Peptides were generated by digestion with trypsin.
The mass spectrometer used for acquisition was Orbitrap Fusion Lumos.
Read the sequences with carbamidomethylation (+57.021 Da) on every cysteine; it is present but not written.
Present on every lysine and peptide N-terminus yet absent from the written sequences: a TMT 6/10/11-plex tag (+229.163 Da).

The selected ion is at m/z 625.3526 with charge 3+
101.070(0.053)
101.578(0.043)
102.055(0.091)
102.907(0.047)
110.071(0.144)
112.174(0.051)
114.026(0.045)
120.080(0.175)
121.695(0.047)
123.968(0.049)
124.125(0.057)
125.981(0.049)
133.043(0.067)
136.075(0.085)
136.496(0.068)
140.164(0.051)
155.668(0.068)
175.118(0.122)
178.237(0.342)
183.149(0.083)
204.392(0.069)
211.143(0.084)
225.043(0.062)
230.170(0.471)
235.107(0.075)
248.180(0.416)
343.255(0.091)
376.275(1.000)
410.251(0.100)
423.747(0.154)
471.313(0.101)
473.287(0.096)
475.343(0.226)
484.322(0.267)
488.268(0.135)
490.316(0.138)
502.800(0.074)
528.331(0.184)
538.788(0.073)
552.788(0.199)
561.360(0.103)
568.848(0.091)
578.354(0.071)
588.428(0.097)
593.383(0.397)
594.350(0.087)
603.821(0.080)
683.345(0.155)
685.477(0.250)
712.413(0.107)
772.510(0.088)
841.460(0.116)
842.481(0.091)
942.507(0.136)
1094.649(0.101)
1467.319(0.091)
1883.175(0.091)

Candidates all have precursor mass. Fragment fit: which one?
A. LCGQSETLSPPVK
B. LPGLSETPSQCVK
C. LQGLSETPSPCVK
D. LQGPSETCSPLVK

D

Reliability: 0.99
Assignments: 101.07 = Imm-Q, 102.06 = Imm-E, 133.04 = Imm-C(cam), 230.17 = cleaved tag, 343.26 = b1, 376.28 = y1, 471.31 = b2, 475.34 = y2, 528.33 = b3, 588.43 = y3, 685.48 = y4, 712.41 = b5, 772.51 = y5, 841.46 = b6, 942.51 = b7